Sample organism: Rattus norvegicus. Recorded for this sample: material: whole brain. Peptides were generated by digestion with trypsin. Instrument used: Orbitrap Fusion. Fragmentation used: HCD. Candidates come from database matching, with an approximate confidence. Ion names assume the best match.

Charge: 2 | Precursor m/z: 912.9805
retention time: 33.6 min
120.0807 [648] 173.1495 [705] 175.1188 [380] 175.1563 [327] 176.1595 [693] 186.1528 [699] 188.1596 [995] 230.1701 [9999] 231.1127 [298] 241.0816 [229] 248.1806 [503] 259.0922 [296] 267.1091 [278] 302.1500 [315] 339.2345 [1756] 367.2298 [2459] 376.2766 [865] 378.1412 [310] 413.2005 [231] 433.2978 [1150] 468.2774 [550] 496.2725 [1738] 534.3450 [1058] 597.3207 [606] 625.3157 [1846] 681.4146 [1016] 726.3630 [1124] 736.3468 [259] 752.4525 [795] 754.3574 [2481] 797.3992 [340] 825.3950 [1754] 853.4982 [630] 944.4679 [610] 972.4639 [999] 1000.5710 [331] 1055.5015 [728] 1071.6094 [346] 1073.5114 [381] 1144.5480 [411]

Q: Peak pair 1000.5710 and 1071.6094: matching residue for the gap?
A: The two peaks differ by 71.0384; this matches alanine (A), residue mass 71.0371.

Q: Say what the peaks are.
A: 120.0807 = imm(F) | 230.1701 = intact tag | 241.0816 = int. EE-H2O | 259.0922 = int. EE | 339.2345 = a1 | 367.2298 = b1 | 376.2766 = y1 | 433.2978 = y2 | 468.2774 = a2 | 496.2725 = b2 | 534.3450 = y3 | 597.3207 = a3 | 625.3157 = b3 | 681.4146 = y4 | 726.3630 = a4 | 736.3468 = b4-H2O | 752.4525 = y5 | 754.3574 = b4 | 797.3992 = a5 | 825.3950 = b5 | 853.4982 = y6 | 944.4679 = a6 | 972.4639 = b6 | 1000.5710 = y7 | 1055.5015 = b7-H2O | 1071.6094 = y8 | 1073.5114 = b7 | 1144.5480 = b8

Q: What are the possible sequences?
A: (tmt)-HEEEAFTAFTGK(tmt) [99%]